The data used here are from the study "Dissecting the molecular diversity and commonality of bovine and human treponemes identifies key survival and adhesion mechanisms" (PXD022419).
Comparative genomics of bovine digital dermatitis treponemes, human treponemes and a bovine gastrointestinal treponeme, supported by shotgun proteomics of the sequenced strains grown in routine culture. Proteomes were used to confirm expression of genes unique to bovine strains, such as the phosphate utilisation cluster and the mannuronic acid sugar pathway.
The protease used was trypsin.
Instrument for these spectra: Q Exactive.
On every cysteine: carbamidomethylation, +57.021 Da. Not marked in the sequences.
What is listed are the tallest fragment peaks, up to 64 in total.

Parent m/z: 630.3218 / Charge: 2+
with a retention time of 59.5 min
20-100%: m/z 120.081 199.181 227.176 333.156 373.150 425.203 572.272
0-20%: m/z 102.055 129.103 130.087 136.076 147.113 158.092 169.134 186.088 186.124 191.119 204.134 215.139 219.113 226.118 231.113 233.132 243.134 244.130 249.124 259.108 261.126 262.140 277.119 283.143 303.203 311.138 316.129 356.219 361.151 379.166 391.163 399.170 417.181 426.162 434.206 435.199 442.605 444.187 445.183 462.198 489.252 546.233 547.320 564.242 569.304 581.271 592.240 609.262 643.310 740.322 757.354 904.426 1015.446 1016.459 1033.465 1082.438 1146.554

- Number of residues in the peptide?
  10 residues in total.

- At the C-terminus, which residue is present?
  K, lysine.

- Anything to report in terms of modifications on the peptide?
  No.

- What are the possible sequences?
  LIEFNAFYDK, secure

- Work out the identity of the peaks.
  102.055 imm. E, 120.081 imm. F, 129.103 y(1)-H2O+, 130.087 y(1)-NH3+, 136.076 imm. Y, 147.113 y(1)+, 158.092 internal-NA-CO, 186.088 internal-NA, 191.119 internal-AF-CO, 199.181 a(2)+, 215.139 internal-IE-CO, 219.113 internal-AF, 227.176 b(2)+, 243.134 internal-IE, 244.130 y(2)-H2O+, 249.124 internal-EF-CO, 259.108 internal-EF-H2O, 262.140 y(2)+, 277.119 internal-EF, 283.143 internal-FY-CO, 311.138 internal-FY, 333.156 internal-FNA, 356.219 b(3)+, 373.150 internal-EFN-H2O, 391.163 internal-EFN, 425.203 y(3)+, 462.198 internal-EFNA, 572.272 y(4)+, 643.310 y(5)+, 740.322 y(6)-NH3+, 757.354 y(6)+, 904.426 y(7)+, 1015.446 y(8)-H2O+, 1033.465 y(8)+, 1146.554 y(9)+

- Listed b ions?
  b2 and b3.